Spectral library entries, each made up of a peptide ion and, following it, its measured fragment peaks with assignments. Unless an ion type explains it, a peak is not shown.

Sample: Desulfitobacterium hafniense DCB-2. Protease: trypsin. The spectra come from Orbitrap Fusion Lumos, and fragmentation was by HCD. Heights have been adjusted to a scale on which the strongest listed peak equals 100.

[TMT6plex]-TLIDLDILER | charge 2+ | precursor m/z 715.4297
158.093 6 y1-NH3
175.119 57 y1
201.124 7 ID-CO internal
215.140 9 LE-CO internal
229.119 12 ID internal
230.171 48 cleaved tag
243.135 9 LE internal
287.136 9 y2-NH3
303.224 12 a1
304.162 4 y2
331.219 26 b1
342.204 9 LID internal
344.147 9 DLD internal
400.220 8 y3-NH3
416.309 6 a2
417.246 6 y3
444.304 29 b2
457.231 10 IDLD internal
529.393 5 a3
530.331 74 y4
557.388 18 b3
628.331 4 y5-NH3
672.415 61 b4
758.442 48 y6
785.499 8 b5
873.469 14 y7
900.526 100 b6
986.554 14 y8
1013.610 19 b7
1099.638 18 y9
1126.692 6 b8
Conf.: confident

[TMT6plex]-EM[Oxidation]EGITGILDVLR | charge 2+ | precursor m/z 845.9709
158.093 3 y1-NH3
175.120 22 y1
230.171 17 cleaved tag
271.177 6 y2-NH3
272.161 2 GIT internal
288.204 4 y2
331.219 15 a1
359.214 13 b1
370.246 2 y3-NH3
387.273 38 y3
442.252 4 b2-CH4SO
485.274 2 y4-NH3
502.301 3 y4
571.295 6 b3-CH4SO
615.382 2 y5
628.316 10 b4-CH4SO
692.315 3 b4
741.401 10 b5-CH4SO
785.490 9 y7
805.399 3 b5
813.969 100 p-CH4SO++
842.448 6 b6-CH4SO
886.538 8 y8
899.470 14 b7-CH4SO
906.447 2 b6
963.468 7 b7
999.621 3 y9
1012.554 9 b8-CH4SO
1056.644 16 y10
1076.552 3 b8
1167.676 3 y11-H2O
1185.686 9 y11
1240.666 21 b10-CH4SO
1268.723 17 y12-CH4SO
1304.664 3 b10
1339.733 3 b11-CH4SO
Conf.: confident